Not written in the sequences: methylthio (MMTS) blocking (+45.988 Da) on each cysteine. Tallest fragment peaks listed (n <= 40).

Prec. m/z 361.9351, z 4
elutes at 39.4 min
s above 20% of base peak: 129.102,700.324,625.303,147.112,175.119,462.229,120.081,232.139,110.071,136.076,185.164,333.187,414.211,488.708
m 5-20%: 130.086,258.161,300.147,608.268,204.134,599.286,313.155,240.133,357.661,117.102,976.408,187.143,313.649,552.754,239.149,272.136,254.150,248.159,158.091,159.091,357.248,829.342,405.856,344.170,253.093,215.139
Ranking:
#1 LVQKFDDHEASR	0.99
Calculated monoisotopic mass: 1443.7106 Da
Precursor error: +0.5 ppm
Cleavages seen: 8 of 11
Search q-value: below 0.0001
Source protein: [NU+] prion formation protein 1 (NEW1, Q08972)
Position in protein: 987-998
Species: Saccharomyces cerevisiae
Ions assigned: 110.071 (imm. H); 120.081 (imm. F); 158.091 (y1-NH3); 175.119 (y1); 185.164 (a2); 300.147 (y5++); 333.187 (y3); 357.661 (y6++); 462.229 (y4); 488.708 (y8++); 552.754 (y9++); 599.286 (y5); 608.268 (y10-NH3++); 829.342 (y7); 976.408 (y8)

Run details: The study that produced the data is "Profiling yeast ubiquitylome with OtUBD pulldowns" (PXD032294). Source species: Saccharomyces cerevisiae. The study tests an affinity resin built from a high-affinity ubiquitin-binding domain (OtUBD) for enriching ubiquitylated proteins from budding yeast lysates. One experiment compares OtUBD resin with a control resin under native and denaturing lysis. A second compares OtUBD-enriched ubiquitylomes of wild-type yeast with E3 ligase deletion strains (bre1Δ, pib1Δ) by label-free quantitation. Sample details: material: whole cell lysate, affinity pulldown eluate; medium: YPD; time: mid-exponential phase. The protein sample was treated with trypsin for digestion. Recorded on Q Exactive.